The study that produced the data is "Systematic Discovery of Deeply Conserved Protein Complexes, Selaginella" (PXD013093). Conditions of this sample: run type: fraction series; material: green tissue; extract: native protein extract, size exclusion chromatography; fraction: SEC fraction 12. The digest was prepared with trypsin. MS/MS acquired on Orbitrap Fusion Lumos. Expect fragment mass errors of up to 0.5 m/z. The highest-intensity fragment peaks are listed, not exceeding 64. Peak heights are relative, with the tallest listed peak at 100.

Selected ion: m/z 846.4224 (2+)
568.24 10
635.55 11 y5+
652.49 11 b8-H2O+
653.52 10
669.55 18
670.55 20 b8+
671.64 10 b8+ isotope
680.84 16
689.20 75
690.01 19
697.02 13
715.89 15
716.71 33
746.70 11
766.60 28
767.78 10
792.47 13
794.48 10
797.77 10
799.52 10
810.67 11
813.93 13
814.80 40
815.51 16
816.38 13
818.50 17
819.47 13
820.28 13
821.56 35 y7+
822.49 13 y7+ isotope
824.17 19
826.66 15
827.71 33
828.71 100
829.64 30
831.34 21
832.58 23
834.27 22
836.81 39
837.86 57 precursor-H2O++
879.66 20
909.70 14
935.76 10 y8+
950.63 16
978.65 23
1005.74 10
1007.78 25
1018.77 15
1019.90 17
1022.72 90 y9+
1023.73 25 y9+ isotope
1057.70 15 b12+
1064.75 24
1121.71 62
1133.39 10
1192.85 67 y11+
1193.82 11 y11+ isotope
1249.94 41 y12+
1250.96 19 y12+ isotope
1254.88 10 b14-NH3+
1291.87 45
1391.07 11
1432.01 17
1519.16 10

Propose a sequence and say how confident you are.
SGGIQGGISNGETIVM(ox)R (confidence 99%)

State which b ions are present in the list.
b8 and b12.